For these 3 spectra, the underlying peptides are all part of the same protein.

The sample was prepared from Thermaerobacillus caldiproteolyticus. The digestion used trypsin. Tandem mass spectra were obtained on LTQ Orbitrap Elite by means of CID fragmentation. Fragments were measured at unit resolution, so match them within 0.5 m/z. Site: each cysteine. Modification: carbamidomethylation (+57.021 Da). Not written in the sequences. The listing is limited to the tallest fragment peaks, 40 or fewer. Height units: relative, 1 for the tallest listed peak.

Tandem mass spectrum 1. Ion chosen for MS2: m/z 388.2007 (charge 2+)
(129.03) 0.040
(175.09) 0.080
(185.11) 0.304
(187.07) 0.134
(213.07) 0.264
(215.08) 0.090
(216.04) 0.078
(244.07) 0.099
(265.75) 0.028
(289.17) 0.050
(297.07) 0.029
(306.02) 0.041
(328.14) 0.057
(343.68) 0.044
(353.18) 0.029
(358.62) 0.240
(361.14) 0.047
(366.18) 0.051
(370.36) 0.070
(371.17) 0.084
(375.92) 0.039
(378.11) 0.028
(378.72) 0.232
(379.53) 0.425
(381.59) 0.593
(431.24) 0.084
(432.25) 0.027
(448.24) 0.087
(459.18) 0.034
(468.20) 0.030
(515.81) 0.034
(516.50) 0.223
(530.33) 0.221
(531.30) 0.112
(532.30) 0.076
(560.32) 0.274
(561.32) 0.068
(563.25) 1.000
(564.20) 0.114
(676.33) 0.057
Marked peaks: 175.09 -> y1 +R; 361.14 -> y3 +GE; 448.24 -> y4 +S; 563.25 -> y5 +D; 676.33 -> y6 +L; 213.07 -> b2 +VL; 328.14 -> b3 +D; 431.24 -> y4-NH3; 185.11 -> a2; 379.53 -> precursor-H2O 2+; 432.25 -> y4-NH3 iso1; 564.20 -> y5 iso1
Suggested sequence: VLDSGER (prob. 99%)

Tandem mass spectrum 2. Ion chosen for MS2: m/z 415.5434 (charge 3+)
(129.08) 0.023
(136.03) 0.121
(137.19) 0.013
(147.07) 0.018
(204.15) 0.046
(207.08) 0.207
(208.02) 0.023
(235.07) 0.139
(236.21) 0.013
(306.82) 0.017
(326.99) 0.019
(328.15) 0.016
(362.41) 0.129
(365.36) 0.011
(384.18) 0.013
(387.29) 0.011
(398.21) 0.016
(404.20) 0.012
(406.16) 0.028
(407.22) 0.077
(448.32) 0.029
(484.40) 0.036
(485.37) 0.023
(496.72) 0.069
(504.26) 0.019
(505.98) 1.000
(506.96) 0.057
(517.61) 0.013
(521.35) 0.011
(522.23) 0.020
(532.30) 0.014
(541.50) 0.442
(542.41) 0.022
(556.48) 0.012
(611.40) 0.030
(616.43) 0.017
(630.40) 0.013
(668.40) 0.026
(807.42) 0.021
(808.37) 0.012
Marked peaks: 204.15 -> y2 +GK; 362.41 -> y6 2+; 505.98 -> y9 2+ +GTE; 541.50 -> y10 2+ +A; 235.07 -> b2 +YA; 522.23 -> b5 +GTE; 129.08 -> y1-H2O; 496.72 -> y9-H2O 2+; 207.08 -> a2; 136.03 -> immonium Y
Suggested sequence: YAGTEVKYEGK (prob. 99%)

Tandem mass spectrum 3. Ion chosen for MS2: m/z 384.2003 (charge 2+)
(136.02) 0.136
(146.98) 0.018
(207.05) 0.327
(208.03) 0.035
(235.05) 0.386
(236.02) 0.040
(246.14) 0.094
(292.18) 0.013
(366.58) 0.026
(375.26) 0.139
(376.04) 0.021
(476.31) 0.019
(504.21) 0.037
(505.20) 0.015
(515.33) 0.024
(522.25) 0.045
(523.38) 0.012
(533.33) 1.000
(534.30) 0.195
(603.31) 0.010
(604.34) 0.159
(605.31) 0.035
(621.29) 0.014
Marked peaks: 246.14 -> y2 +VK; 533.33 -> y5 +GTE; 604.34 -> y6 +A; 235.05 -> b2 +YA; 292.18 -> b3 +G; 522.25 -> b5 +TE; 621.29 -> b6 +V; 515.33 -> y5-H2O; 504.21 -> b5-H2O; 603.31 -> b6-H2O; 207.05 -> a2; 523.38 -> b5 iso1; 534.30 -> y5 iso1; 605.31 -> y6 iso1
Suggested sequence: YAGTEVK (prob. 99%)

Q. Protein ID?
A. Co-chaperonin GroES (groES, A0A7V9ZA58).

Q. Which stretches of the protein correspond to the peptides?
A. VLDSGER (47-53), YAGTEVK (69-75), YAGTEVKYEGK (69-79).

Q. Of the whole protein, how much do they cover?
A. 19% of the sequence (18 out of 94 residues).